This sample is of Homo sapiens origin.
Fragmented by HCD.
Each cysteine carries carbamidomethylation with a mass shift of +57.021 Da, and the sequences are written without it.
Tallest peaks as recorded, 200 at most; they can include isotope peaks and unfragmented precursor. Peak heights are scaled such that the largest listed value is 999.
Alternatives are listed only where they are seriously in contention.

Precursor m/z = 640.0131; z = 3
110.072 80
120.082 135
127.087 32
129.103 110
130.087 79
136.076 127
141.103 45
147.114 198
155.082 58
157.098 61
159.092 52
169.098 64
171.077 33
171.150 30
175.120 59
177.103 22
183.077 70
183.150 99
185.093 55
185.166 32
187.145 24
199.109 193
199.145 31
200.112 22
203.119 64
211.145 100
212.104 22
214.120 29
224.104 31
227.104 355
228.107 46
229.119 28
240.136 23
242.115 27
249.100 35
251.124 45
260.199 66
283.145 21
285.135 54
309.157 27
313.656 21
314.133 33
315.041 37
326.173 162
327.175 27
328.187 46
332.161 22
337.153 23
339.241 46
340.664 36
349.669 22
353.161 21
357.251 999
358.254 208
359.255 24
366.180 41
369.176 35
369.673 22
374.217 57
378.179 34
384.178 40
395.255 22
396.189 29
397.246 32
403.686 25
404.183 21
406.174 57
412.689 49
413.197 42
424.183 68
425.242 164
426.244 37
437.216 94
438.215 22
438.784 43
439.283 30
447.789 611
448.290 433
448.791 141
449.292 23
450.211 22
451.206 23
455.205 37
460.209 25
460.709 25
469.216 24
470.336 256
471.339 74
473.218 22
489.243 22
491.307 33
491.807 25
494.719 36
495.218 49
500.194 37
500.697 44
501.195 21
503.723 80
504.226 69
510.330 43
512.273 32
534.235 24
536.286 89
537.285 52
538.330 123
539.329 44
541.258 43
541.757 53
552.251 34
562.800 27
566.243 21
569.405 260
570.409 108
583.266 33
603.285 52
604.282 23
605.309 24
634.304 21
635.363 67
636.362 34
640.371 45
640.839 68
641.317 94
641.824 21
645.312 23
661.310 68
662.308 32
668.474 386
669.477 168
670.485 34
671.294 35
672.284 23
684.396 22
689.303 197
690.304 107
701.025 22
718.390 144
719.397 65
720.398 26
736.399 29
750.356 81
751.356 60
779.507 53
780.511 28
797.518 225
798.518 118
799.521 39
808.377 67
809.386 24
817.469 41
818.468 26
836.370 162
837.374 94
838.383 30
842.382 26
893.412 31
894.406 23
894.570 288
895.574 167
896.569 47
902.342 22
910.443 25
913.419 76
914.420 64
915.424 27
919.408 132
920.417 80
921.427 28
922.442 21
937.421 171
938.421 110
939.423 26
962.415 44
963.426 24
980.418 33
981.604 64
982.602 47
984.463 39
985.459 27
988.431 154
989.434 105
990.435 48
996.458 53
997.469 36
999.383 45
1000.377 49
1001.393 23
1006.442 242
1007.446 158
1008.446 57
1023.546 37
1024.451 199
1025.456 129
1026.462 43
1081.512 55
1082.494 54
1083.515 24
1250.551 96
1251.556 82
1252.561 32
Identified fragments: 147.114 = y1+ +K, 260.199 = y2+ +L, 357.251 = y3+ +P, 470.336 = y4+ +I, 569.405 = y5+ +V, 668.474 = y6+ +V, 797.518 = y7+ +E, 894.570 = y8+ +P, 447.789 = y8++, 981.604 = y9+ +S, 491.307 = y9++, 183.077 = b2+ +(pyro)-QA, 337.153 = b4+ +GP, 424.183 = b5+ +S, 689.303 = b7+ +QH, 836.370 = b8+ +F, 937.421 = b9+ +T, 469.216 = b9++, 1024.451 = b10+ +S, 1250.551 = b12+ +PE, 129.103 = y1-H2O+, 130.087 = y1-NH3+, 339.241 = y3-H2O+, 779.507 = y7-H2O+, 438.784 = y8-H2O++, 406.174 = b5-H2O+, 534.235 = b6-H2O+, 671.294 = b7-H2O+, 672.284 = b7-NH3+, 919.408 = b9-H2O+, 460.209 = b9-H2O++, 1006.442 = b10-H2O+, 503.723 = b10-H2O++, 155.082 = a2+, 212.104 = a3+, 309.157 = a4+, 396.189 = a5+, 661.310 = a7+, 808.377 = a8+, 996.458 = a10+, 157.098 = int PS-CO, 171.150 = int VV-CO, 183.150 = int IP-CO, 185.093 = int PS, 199.109 = int PE-CO, 199.145 = int VV, 211.145 = int IP, 224.104 = int GPS-H2O, 227.104 = int PE, 229.119 = int EV, 242.115 = int GPS, 285.135 = int HF, 326.173 = int PEV, 328.187 = int EVV, 353.161 = int SQH, 413.197 = int QHF, 425.242 = int PEVV, 450.211 = int PSQH, 473.218 = int HFTS, 538.330 = int PEVVI, 110.072 = Imm-H, 120.082 = Imm-F, 200.112 = int PE-CO iso1, 228.107 = int PE iso1, 327.175 = int PEV iso1, 358.254 = y3+ iso1, 359.255 = y3+ iso2, 426.244 = int PEVV iso1, 439.283 = y8-H2O++ iso1, 448.290 = y8++ iso1, 448.791 = y8++ iso2, 449.292 = y8++ iso3, 460.709 = b9-H2O++ iso1, 471.339 = y4+ iso1, 491.807 = y9++ iso1, 504.226 = b10-H2O++ iso1, 539.329 = int PEVVI iso1, 570.409 = y5+ iso1, 662.308 = a7+ iso1, 669.477 = y6+ iso1, 670.485 = y6+ iso2, 690.304 = b7+ iso1, 780.511 = y7-H2O+ iso1, 798.518 = y7+ iso1, 799.521 = y7+ iso2, 809.386 = a8+ iso1, 837.374 = b8+ iso1, 838.383 = b8+ iso2, 895.574 = y8+ iso1, 920.417 = b9-H2O+ iso1, 921.427 = b9-H2O+ iso2, 938.421 = b9+ iso1, 939.423 = b9+ iso2, 982.602 = y9+ iso1, 997.469 = a10+ iso1, 1007.446 = b10-H2O+ iso1, 1008.446 = b10-H2O+ iso2, 1025.456 = b10+ iso1, 1026.462 = b10+ iso2, 1251.556 = b12+ iso1, 1252.561 = b12+ iso2
Possible identities:
- (pyro)-QAGPSQHFTSPEVVIPLK, probability 99%
Error: +9.3 ppm | Organism: Homo sapiens | Residues the ladder does not order: Q1-A2, G3-P4, Q6-H7